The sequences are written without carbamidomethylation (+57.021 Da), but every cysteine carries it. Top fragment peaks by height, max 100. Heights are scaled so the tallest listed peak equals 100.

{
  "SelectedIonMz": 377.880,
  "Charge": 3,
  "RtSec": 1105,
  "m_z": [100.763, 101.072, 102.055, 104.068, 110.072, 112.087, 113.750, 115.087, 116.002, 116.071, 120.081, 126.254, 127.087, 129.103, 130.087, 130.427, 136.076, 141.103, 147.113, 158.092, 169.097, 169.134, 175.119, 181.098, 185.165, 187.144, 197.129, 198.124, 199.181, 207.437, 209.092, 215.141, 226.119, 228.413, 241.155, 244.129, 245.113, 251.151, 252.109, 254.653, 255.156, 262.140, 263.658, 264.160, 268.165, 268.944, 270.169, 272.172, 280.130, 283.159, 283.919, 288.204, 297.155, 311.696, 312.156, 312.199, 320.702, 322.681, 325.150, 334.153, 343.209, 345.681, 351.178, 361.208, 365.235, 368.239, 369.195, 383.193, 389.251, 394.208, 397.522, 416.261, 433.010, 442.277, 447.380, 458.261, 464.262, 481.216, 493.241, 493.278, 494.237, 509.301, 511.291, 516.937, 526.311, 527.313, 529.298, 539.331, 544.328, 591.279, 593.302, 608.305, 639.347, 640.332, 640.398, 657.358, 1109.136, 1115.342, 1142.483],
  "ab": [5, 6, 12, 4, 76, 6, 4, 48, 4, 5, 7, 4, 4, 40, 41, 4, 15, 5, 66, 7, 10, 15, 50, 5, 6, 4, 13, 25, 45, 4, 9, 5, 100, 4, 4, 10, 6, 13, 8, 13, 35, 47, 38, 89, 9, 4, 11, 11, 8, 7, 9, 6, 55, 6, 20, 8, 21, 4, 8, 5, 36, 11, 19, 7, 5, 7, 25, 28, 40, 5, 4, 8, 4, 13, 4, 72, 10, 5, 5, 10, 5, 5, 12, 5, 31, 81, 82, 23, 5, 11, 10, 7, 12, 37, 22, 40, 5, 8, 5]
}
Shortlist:
1. VNHIEPVAPR (99%)
Matched intensity: 19% | Organism: Mycobacterium tuberculosis | Cleavage: one end was not made by the enzyme
Marked peaks:
102.055 immonium E
110.072 immonium H
112.087 immonium R-NH3
158.092 y1-NH3
175.119 y1
270.169 y5++
272.172 y2
297.155 b5++
334.153 b3-NH3
343.209 y3
345.681 b6++
351.178 b3
442.277 y4
464.262 b4
539.331 y5
593.302 b5

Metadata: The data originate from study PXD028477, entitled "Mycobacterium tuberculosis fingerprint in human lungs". The study's record names Homo sapiens and Mycobacterium tuberculosis H37Rv. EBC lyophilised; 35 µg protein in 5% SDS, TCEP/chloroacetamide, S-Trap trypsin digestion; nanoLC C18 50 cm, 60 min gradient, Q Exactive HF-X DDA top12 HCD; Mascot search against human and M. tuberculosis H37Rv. Recorded for this sample: material: exhaled breath condensate; extract: total protein, trypsin digest. Peptides were generated by digestion with trypsin. Acquisition instrument: Q Exactive HF-X.